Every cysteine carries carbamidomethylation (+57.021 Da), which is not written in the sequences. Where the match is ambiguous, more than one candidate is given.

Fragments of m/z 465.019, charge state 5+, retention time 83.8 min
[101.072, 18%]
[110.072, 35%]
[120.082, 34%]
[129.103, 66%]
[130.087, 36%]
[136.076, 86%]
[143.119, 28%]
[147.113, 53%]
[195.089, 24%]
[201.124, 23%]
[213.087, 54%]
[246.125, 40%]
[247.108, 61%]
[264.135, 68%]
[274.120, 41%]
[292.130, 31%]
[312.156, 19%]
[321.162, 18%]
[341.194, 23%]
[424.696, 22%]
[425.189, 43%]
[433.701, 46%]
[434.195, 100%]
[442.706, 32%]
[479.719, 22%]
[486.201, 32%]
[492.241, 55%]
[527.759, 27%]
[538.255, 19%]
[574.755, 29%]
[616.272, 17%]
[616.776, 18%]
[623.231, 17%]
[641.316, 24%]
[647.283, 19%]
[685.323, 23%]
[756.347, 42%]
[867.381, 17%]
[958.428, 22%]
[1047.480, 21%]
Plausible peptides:
1. QYPDVYRDETAVQDYHGHK: highly likely
Intensity explained: 71%
From protein: Prolyl endopeptidase (PREP, P48147)
Position in protein: 5-23
Organism: Homo sapiens
Precursor neutral mass: 2320.059 Da
Order taken from the database: Q1-Y2, P3-T10, Y15-H16, G17-H18
Explained peaks: 101.072 is a1 | 110.072 is imm H | 129.103 is y1-H2O | 130.087 is y1-NH3 | 136.076 is imm Y | 147.113 is y1 | 195.089 is int(HG) | 213.087 is int(PD) | 264.135 is a2 | 274.120 is b2-H2O | 292.130 is b2 | 312.156 is int(PDV) | 321.162 is y5 2+ | 341.194 is y3 | 433.701 is y7-H2O 2+ | 434.195 is y7-NH3 2+ | 442.706 is y7 2+ | 486.201 is b4-H2O | 492.241 is y8 2+ | 527.759 is y9 2+ | 574.755 is b9-H2O 2+ | 641.316 is y5 | 756.347 is y6 | 867.381 is y7-NH3 | 958.428 is y16-NH3 2+

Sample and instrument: The sample derives from Homo sapiens. The sample: material: colorectal tissue, microdissected cells (FFPE); clinical group: adenoma. Which fragmentation method? HCD.